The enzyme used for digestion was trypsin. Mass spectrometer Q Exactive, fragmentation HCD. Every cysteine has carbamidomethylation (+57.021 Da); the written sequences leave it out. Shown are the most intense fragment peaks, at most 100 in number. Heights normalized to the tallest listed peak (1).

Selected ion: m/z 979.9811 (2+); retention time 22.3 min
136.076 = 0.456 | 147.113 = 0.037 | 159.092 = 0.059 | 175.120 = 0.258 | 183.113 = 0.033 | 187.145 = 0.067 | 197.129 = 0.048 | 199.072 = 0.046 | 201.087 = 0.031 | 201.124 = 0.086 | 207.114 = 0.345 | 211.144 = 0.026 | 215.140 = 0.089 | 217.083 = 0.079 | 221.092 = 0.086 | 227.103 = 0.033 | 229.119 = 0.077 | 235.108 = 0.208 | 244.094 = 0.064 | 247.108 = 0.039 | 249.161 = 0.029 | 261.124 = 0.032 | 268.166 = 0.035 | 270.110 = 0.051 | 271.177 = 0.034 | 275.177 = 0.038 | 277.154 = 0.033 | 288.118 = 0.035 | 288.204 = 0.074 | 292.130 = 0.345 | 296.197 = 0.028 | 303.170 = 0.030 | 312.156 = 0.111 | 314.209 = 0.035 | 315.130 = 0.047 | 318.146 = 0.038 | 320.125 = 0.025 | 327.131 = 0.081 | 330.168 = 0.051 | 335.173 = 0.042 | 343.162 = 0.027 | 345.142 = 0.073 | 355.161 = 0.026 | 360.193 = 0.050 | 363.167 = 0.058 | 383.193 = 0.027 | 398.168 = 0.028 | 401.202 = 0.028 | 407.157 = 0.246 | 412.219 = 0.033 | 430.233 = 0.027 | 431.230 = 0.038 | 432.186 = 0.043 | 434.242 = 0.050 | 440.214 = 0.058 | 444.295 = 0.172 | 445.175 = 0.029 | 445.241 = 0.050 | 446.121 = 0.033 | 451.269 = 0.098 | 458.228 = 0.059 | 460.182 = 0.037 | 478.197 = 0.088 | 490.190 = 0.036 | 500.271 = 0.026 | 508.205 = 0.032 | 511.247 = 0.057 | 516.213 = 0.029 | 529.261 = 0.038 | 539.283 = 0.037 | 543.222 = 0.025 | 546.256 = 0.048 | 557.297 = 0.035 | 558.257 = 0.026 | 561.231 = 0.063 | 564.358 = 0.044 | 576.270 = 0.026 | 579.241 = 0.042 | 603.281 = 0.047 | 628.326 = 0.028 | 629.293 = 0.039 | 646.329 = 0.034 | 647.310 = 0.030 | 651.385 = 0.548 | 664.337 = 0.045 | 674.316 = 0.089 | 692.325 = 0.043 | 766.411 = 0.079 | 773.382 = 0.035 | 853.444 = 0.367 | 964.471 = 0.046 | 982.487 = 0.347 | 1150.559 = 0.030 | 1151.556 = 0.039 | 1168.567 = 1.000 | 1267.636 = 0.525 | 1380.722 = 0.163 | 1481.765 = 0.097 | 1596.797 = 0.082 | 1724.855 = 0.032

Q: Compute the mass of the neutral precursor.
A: (m/z − 1.00728) × 2 = 1957.948 Da.

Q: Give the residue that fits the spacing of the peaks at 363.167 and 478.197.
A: Delta = 115.030; match: aspartate (D) (residue mass 115.027).

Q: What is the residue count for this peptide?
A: Its length is 17 residues.

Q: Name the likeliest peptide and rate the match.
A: AYGADTLVWESDSLYLR
Conf.: near certain

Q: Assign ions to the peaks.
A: 175.12 y(1) | 288.20 y(2) | 451.27 y(3) | 564.36 y(4) | 651.39 y(5) | 766.41 y(6) | 853.44 y(7) | 982.49 y(8) | 1168.57 y(9) | 1267.64 y(10) | 1380.72 y(11) | 1481.77 y(12) | 1596.80 y(13) | 1724.86 y(15) | 235.11 b(2) | 292.13 b(3) | 363.17 b(4) | 478.20 b(5) | 579.24 b(6) | 692.33 b(7) | 271.18 y(2)-NH3 | 434.24 y(3)-NH3 | 964.47 y(8)-H2O | 1150.56 y(9)-H2O | 576.27 y(9)-NH3 2+ | 460.18 b(5)-H2O | 561.23 b(6)-H2O | 674.32 b(7)-H2O | 773.38 b(8)-H2O | 207.11 a(2) | 335.17 a(4) | 664.34 a(7) | 183.11 SL-H2O internal | 187.15 TL-CO internal | 197.13 TL-H2O internal | 199.07 DT-H2O internal | 201.12 SL internal | 215.14 TL internal | 217.08 DT internal | 221.09 YG internal | 244.09 GAD internal | 249.16 LY-CO internal | 270.11 ADT-H2O internal | 277.15 LY internal | 288.12 ADT internal | 296.20 TLV-H2O internal | 312.16 DTL-H2O internal | 314.21 TLV internal | 330.17 DTL internal | 345.14 GADT internal | 401.20 ADTL internal | 407.16 YGAD internal | 136.08 imm. Y | 159.09 imm. W | 1151.56 y(9)-H2O M+1